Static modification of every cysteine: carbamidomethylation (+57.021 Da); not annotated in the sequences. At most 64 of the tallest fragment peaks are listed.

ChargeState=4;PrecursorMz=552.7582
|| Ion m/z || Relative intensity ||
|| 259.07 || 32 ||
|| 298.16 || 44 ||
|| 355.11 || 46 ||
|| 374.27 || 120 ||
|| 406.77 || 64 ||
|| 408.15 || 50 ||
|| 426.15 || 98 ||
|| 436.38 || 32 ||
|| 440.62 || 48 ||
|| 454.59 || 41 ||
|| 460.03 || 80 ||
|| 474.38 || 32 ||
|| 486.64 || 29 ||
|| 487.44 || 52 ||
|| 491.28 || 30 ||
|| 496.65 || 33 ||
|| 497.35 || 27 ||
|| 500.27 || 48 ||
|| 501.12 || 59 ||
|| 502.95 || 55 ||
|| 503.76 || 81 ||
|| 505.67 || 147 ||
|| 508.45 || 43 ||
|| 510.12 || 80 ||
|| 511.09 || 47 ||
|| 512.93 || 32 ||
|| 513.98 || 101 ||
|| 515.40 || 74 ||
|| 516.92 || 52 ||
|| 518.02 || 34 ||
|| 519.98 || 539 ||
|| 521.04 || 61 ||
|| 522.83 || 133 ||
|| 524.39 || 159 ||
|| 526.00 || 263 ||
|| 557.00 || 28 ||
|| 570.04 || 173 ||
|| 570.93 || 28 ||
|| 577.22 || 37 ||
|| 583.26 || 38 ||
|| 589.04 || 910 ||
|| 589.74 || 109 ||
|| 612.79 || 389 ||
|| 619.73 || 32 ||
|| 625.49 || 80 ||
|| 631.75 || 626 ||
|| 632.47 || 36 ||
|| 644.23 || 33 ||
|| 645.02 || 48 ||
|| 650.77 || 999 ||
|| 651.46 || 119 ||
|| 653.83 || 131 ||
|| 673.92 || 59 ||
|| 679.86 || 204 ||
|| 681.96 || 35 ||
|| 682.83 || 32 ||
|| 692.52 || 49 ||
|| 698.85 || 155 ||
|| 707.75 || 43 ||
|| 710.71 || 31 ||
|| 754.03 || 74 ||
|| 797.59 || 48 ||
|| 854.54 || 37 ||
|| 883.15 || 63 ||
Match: GGGSGGAGGGSSLGHLHDSAEERR
Conf.: almost certain, 99%
PTMs: none
Chemical formula: C86H138N34O35
Theoretical neutral mass: 2207.0064 Da
Backbone bonds with an ion: 10 of 23
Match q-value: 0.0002
Measured neutral mass: 2207.004 Da
Order taken from the database: A7-G8, G9-L13, G14-D18, S19-A20, E22-R24
Fragment annotation: y20 3+ at 650.77 | y4 at 589.04 | y19 3+ at 631.75 | y18 3+ at 612.79 | y21 3+ at 679.86 | y16 3+ at 570.04 | y22 3+ at 698.85 | y11 2+ at 653.83 | y6 2+ at 374.27 | y10 2+ or y19-H2O 3+ at 625.49 | y3 at 460.03 | b8 at 501.12 | b4 at 259.07

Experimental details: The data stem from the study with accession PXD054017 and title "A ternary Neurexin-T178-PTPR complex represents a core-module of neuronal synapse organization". The study covers Mus musculus and Rattus norvegicus. Sample details: material: brain membrane fraction; treatment: affinity purification with anti-NRX1A; method: Orbitrap Elite, CID top10. Protein digestion was performed with trypsin. Spectra were acquired by CID fragmentation. MS2 resolution: low (0.5 m/z tolerance).